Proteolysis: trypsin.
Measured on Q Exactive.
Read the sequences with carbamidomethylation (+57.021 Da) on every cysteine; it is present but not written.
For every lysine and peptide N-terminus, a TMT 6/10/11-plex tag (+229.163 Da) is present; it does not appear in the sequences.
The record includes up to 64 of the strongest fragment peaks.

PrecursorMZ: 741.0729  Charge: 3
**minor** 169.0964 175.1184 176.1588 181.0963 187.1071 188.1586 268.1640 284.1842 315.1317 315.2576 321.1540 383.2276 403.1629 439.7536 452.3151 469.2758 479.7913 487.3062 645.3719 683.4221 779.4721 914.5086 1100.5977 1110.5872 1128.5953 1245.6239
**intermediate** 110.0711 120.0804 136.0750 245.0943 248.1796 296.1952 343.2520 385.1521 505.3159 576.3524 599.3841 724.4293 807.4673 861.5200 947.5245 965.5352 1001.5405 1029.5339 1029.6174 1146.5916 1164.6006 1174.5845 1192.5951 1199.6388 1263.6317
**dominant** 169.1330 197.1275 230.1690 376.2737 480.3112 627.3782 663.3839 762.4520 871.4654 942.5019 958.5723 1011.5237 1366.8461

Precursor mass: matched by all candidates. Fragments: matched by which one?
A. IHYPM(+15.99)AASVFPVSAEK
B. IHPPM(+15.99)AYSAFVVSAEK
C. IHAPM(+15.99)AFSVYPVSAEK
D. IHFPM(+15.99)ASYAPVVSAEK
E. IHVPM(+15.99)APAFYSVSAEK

D

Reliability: very strong
Assigned peaks: 110.0711 -> imm H | 120.0804 -> imm F | 136.0750 -> imm Y | 169.0964 -> AP internal | 169.1330 -> PV-CO internal | 187.1071 -> VS internal | 197.1275 -> PV internal | 230.1690 -> tag ion | 245.0943 -> PM(+15.99) internal | 268.1640 -> APV internal | 296.1952 -> PVV internal | 315.2576 -> a1 | 343.2520 -> b1 | 376.2737 -> y1 | 383.2276 -> PVVS internal | 403.1629 -> PM(+15.99)AS internal | 452.3151 -> a2 | 479.7913 -> y7^2+ | 480.3112 -> b2 | 487.3062 -> y2-H2O | 505.3159 -> y2 | 576.3524 -> y3 | 599.3841 -> a3 | 627.3782 -> b3 | 645.3719 -> y4-H2O | 663.3839 -> y4 | 724.4293 -> b4 | 762.4520 -> y5 | 807.4673 -> b5-CH4SO | 861.5200 -> y6 | 871.4654 -> b5 | 914.5086 -> a6 | 942.5019 -> b6 | 958.5723 -> y7 | 965.5352 -> b7-CH4SO | 1001.5405 -> a7 | 1011.5237 -> b7-H2O | 1029.5339 -> b7 | 1029.6174 -> y8 | 1128.5953 -> b8-CH4SO | 1164.6006 -> a8 | 1174.5845 -> b8-H2O | 1192.5951 -> b8 | 1199.6388 -> b9-CH4SO | 1245.6239 -> b9-H2O | 1263.6317 -> b9